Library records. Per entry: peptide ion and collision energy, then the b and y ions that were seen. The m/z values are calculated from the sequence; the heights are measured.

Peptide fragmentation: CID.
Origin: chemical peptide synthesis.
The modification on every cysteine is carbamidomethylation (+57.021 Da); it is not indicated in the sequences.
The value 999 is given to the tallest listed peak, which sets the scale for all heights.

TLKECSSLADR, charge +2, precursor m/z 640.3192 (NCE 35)
215.139 10 b_2
290.146 30 y_2
343.234 20 b_3
361.183 30 y_3
472.277 130 b_4
474.267 30 y_4
533.253 999 y_9^2
561.299 50 y_5
589.795 80 y_10^2
632.307 150 b_5
648.331 90 y_6
719.339 20 b_6
806.371 20 b_7
808.362 340 y_7
919.455 60 b_8
937.404 519 y_8
990.492 20 b_9
1065.499 130 y_9
1105.519 90 b_10

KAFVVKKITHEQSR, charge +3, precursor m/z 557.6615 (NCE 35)
200.139 10 b_2
328.659 100 y_5^2
347.208 20 b_3
379.183 70 y_6^2
390.210 70 y_3
401.271 50 b_7^2
435.725 50 y_7^2
446.276 30 b_4
457.813 50 b_8^2
499.773 110 y_8^2
508.337 50 b_9^2
519.252 120 y_4
545.345 30 b_5
563.820 30 y_9^2
576.866 50 b_10^2
613.354 290 y_10^2
641.388 30 b_11^2
656.311 130 y_5
662.888 260 y_11^2
673.440 40 b_6
705.417 10 b_12^2
736.423 719 y_12^2
748.933 20 b_13^2
757.359 170 y_6
771.941 999 y_13^2
801.535 20 b_7
870.443 100 y_7
914.619 10 b_8
998.538 50 y_8

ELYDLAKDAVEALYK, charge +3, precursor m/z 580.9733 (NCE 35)
212.134 80 y_3^2
243.134 30 b_2
310.176 200 y_2
312.174 50 y_5^2
361.708 180 y_6^2
397.226 50 y_7^2
423.260 130 y_3
454.740 20 y_8^2
474.737 30 b_8^2
494.297 350 y_4
510.256 40 b_9^2
518.787 240 y_9^2
521.224 20 b_4
554.306 500 y_10^2
559.790 60 b_10^2
610.848 90 y_11^2
623.340 999 y_5
624.311 420 b_11^2
659.830 70 b_12^2
668.361 270 y_12^2
705.345 10 b_6
716.372 30 b_13^2
722.408 490 y_6
749.893 300 y_13^2
793.445 40 y_7
797.904 20 b_14^2
806.435 10 y_14^2
908.472 50 y_8
1019.504 10 b_9

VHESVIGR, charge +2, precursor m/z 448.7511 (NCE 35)
175.119 10 y_1
232.140 30 y_2
237.135 559 b_2
345.224 70 y_3
366.177 210 b_3
399.217 709 y_7^2
444.293 30 y_4
531.325 290 y_5
552.278 40 b_5
660.367 999 y_6
665.362 30 b_6
722.383 10 b_7

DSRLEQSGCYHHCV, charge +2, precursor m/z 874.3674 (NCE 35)
278.117 30 y_2
359.167 30 b_3
415.176 180 y_3
472.251 20 b_4
517.222 10 b_9^2
552.235 60 y_4
601.294 90 b_5
667.283 120 b_11^2
695.287 10 y_11^2
715.298 40 y_5
729.353 100 b_6
735.813 370 b_12^2
773.338 20 y_12^2
816.385 400 b_7
816.854 999 y_13^2
932.350 40 y_7
1019.382 60 y_8
1033.437 50 b_9
1147.441 30 y_9
1196.500 170 b_10
1276.483 20 y_10
1333.559 460 b_11
1389.567 30 y_11
1470.618 30 b_12